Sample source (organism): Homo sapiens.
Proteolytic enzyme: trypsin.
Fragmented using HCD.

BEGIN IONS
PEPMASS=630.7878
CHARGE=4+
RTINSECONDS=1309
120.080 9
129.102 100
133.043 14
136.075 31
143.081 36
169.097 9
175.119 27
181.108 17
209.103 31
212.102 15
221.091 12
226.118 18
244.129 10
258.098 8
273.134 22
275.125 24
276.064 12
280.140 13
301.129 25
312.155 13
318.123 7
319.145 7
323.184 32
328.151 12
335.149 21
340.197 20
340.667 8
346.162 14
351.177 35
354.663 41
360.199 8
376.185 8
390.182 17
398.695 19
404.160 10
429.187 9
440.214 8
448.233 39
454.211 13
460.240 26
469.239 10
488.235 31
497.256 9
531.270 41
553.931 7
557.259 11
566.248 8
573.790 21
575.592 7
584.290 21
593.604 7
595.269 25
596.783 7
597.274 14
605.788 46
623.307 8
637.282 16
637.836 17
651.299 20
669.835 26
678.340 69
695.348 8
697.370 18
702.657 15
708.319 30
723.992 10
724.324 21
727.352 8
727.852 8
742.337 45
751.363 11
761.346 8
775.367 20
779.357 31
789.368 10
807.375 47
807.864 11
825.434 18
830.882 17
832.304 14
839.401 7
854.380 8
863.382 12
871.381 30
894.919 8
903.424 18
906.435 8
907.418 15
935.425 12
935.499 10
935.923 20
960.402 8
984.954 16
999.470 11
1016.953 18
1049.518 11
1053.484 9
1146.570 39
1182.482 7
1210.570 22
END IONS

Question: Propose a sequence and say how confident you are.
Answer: AAAHHYGAQC[+57.0215]DKPNKEFM[+15.9949]LC[+57.0215]R
Confidence: secure, 99%
Could also be: none

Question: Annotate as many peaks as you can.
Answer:
| m/z | ion |
|---|---|
| 175.119 | y1 |
| 335.149 | y2 |
| 448.233 | y3 |
| 595.269 | y4 |
| 742.337 | y5 |
| 871.381 | y6 |
| 999.470 | y7 |
| 557.259 | y8++ |
| 1210.570 | y9 |
| 605.788 | y9++ |
| 669.835 | y10++ |
| 727.352 | y11++ |
| 935.425 | y15++ |
| 1016.953 | y16++ |
| 723.992 | y17+++ |
| 143.081 | b2 |
| 351.177 | b4 |
| 488.235 | b5 |
| 651.299 | b6 |
| 708.319 | b7 |
| 354.663 | b7++ |
| 779.357 | b8 |
| 390.182 | b8++ |
| 907.418 | b9 |
| 454.211 | b9++ |
| 1182.482 | b11 |
| 593.604 | b16+++ |
| 318.123 | y2-NH3 |
| 531.270 | y4-CH4SO |
| 678.340 | y5-CH4SO |
| 807.375 | y6-CH4SO |
| 1049.518 | y8-CH4SO |
| 1146.570 | y9-CH4SO |
| 573.790 | y9-CH4SO++ |
| 596.783 | y9-H2O++ |
| 597.274 | y9-NH3++ |
| 637.836 | y10-CH4SO++ |
| 695.348 | y11-CH4SO++ |
| 903.424 | y15-CH4SO++ |
| 984.954 | y16-CH4SO++ |
| 323.184 | a4 |
| 460.240 | a5 |
| 623.307 | a6 |
| 751.363 | a8 |
| 181.108 | AH-CO internal |
| 209.103 | AH internal |
| 212.102 | PN internal |
| 221.091 | YG internal |
| 244.129 | DK internal |
| 273.134 | HY-CO internal |
| 275.125 | HH internal |
| 276.064 | C[+57.0215]D internal |
| 280.140 | AAH internal |
| 301.129 | HY internal |
| 340.197 | KPN internal |
| 346.162 | AHH internal |
| 404.160 | C[+57.0215]DK internal |
| 429.187 | HYGA internal |
| 469.239 | PNKE internal |
| 120.080 | immonium F |
| 133.043 | immonium C(cam) |
| 136.075 | immonium Y |
| 724.324 | y17+++ isotope |
| 727.852 | y11++ isotope |
| 935.923 | y15++ isotope |

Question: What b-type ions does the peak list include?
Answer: b2, b4, b5, b6, b7, b8, b9, b11 and b16.